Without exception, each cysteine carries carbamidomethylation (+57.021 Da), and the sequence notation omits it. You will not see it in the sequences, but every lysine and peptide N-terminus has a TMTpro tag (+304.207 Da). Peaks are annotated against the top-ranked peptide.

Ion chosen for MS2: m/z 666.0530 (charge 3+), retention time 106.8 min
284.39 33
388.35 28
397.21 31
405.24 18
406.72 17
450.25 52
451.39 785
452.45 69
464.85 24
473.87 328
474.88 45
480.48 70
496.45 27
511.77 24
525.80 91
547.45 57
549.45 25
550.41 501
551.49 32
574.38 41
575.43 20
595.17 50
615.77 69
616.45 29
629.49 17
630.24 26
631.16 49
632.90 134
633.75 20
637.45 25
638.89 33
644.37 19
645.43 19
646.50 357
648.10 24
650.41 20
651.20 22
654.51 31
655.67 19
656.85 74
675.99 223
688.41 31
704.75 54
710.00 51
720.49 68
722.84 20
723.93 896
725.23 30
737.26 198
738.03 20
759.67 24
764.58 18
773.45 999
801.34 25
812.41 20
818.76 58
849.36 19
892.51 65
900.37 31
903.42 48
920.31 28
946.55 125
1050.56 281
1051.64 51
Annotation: 451.39 (y1), 452.45 (y1 13C), 473.87 (y6^2+), 525.80 (b6^2+), 547.45 (y7^2+), 550.41 (y2), 551.49 (y2 13C), 574.38 (b7^2+), 638.89 (b8^2+), 646.50 (b3), 675.99 (y9^2+), 720.49 (y4), 723.93 (b10^2+), 773.45 (b11^2+), 903.42 (b5), 946.55 (y6), 1050.56 (b6), 1051.64 (b6 13C)
Proposed sequence: DLLPCFPEGLVK, very high, 99%
Mods: only the fixed ones; Formula: C80[13C]14H152N16[15N]4O24S; Explained intensity: 74%; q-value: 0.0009; Source protein: RRP12-like protein (RRP12, Q5JTH9); Position in protein: 313-324; Protein's organism: Homo sapiens; Measured neutral mass: 1995.137 Da

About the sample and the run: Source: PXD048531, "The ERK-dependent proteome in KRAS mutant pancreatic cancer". Material from Homo sapiens was analysed. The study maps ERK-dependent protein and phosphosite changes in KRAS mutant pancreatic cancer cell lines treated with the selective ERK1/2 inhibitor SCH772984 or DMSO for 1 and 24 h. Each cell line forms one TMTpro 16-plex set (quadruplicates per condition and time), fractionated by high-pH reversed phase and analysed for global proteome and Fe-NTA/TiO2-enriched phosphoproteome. The sample: material: cultured cells; health: pancreatic ductal adenocarcinoma (KRAS mutant); extract: total peptides (global proteome); multiplexed conditions: SCH772984 1 uM vs vehicle (DMSO), 1 h and 24 h; fraction: 15. Proteins were subjected to digestion with trypsin. Which instrument and fragmentation? Orbitrap Fusion Lumos and CID. The fragment scans are low resolution (about ±0.5 m/z).